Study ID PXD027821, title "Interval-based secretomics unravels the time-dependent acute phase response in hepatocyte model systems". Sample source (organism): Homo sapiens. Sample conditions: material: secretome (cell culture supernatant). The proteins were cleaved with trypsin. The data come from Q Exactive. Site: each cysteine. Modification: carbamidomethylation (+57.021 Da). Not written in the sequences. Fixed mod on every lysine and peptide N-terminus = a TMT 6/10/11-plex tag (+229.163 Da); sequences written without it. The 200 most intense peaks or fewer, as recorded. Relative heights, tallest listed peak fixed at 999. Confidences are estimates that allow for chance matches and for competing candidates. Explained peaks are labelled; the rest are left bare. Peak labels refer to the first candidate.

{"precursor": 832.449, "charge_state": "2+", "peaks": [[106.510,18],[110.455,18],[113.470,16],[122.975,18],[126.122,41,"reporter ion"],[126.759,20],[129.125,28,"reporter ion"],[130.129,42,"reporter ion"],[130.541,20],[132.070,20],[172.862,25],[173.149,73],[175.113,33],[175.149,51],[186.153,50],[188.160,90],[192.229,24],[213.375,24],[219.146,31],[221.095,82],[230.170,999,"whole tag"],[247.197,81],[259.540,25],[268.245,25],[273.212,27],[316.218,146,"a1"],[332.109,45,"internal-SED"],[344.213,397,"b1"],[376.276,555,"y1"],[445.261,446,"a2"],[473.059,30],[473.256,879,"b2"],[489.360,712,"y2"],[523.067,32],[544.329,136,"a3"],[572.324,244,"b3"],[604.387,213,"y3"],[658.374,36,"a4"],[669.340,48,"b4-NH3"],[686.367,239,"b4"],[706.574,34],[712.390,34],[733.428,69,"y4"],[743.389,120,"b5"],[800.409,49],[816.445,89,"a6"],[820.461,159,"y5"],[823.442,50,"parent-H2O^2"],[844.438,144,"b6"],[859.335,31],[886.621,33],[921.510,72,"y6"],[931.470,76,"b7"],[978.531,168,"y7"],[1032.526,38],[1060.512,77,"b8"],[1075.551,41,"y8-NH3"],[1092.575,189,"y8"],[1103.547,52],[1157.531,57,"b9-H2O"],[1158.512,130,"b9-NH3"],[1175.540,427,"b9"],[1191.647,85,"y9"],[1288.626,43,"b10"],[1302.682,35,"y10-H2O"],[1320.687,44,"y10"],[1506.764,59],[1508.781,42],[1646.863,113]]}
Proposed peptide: NEVNGTSEDIK
Match confidence: 0.99
Mods: only the fixed ones; Molecular formula: C64[13C]8H120N16[15N]2O26; Calculated mass: 1662.8830 Da; Explained intensity: 85%; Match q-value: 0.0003; Protein: Luc7-like protein 3 (LUC7L3, O95232); Precursor neutral mass: 1662.883 Da